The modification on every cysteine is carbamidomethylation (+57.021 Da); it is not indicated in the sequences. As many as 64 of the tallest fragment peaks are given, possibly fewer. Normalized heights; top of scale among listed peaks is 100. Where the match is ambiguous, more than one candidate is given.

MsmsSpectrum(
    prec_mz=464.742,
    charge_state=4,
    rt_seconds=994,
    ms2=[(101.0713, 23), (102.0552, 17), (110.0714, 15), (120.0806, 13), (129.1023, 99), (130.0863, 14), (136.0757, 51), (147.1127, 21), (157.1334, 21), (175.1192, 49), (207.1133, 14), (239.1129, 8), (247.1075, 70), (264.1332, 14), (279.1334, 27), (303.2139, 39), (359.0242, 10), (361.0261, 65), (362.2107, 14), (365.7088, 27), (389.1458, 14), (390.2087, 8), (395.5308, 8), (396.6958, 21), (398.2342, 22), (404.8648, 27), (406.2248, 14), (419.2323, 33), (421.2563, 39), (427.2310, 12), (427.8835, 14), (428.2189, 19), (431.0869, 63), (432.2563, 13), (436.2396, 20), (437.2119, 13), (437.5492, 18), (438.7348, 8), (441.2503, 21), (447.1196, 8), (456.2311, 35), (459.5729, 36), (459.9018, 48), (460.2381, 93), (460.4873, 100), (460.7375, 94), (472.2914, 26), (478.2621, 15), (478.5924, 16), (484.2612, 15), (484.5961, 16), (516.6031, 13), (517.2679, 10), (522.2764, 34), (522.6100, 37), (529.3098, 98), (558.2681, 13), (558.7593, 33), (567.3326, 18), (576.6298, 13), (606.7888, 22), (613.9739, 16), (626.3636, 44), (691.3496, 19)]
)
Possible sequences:
#1 QYNEEGRKAGPPPEKR (prob. 0.99)
Mods: none | Chemical formula: C79H126N26O26 | Calculated mass: 1854.9337 Da | Protein: Heterogeneous nuclear ribonucleoprotein U-like protein 1 (HNRNPUL1, Q9BUJ2) | Species: Homo sapiens | Measured neutral mass: 1854.939 Da
Annotation: a1 101.0713, Imm-E 102.0552, Imm-Y 136.0757, y1 175.1192, a2 264.1332, y2 303.2139, y6(2+) 362.2107, b3-17 389.1458, y11(3+) 398.2342, y3 432.2563, y12(3+) 441.2503, parent-18(4+) 460.2381, parent-17(4+) 460.4873, parent-17(4+) M+1 460.7375, y13(3+) 484.2612, y13(3+) M+1 484.5961, y14(3+) 522.2764, y14(3+) M+1 522.6100, y4 529.3098, b10-18(2+) 558.2681, b10-17(2+) 558.7593, y15(3+) 576.6298, b11-18(2+) 606.7888, y5 626.3636

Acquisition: Biological source: Homo sapiens. Recorded for this sample: strain: HEK293T; medium: DMEM with 10% fetal calf serum and 2 mM glutamine; method: Q Exactive, HCD, label-free. Enzyme used for proteolysis: trypsin. How were the ions fragmented? By HCD.